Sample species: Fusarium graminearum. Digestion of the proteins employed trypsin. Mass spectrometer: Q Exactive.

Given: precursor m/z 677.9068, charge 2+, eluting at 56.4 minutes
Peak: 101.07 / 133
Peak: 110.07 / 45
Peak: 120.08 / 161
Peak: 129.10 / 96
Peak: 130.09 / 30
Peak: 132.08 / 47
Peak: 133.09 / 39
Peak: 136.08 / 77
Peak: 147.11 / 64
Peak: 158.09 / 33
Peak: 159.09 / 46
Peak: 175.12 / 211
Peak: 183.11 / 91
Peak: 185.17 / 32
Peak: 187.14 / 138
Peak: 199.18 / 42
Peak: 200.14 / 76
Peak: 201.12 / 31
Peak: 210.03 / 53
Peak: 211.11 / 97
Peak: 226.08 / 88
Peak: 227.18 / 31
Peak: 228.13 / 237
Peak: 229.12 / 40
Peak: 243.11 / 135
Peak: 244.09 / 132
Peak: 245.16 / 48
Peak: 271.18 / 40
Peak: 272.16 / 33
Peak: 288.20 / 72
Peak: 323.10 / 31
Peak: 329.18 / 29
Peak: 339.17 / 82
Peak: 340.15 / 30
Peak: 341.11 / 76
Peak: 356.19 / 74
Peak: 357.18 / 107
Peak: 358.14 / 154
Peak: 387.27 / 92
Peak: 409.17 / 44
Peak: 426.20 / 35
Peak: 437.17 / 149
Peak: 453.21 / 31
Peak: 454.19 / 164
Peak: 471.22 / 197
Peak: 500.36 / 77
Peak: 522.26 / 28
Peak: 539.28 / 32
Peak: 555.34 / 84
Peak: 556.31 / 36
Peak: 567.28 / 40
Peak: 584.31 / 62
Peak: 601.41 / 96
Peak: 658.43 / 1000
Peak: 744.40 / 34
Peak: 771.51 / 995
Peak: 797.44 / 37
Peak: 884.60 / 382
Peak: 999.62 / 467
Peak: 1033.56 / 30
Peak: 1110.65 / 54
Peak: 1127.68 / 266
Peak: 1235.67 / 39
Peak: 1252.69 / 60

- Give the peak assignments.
  175.12 -> y1; 288.20 -> y2; 387.27 -> y3; 500.36 -> y4; 601.41 -> y5; 658.43 -> y6; 771.51 -> y7; 884.60 -> y8; 999.62 -> y9; 1127.68 -> y10; 228.13 -> b2; 356.19 -> b3; 471.22 -> b4; 584.31 -> b5; 158.09 -> y1-NH3; 271.18 -> y2-NH3; 1110.65 -> y10-NH3; 555.34 -> y10-H2O^2; 211.11 -> b2-NH3; 339.17 -> b3-NH3; 453.21 -> b4-H2O; 454.19 -> b4-NH3; 567.28 -> b5-NH3; 200.14 -> a2; 556.31 -> a5; 199.18 -> int II-CO; 201.12 -> int DI-CO; 227.18 -> int II; 229.12 -> int DI; 243.11 -> int NQ; 244.09 -> int QD; 272.16 -> int IGT; 357.18 -> int QDI; 358.14 -> int NQD; 101.07 -> Imm-Q

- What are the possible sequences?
  LNQDIIGTLVLR (99%)

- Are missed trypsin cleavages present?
  No site was missed.

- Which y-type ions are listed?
  y1, y2, y3, y4, y5, y6, y7, y8, y9 and y10.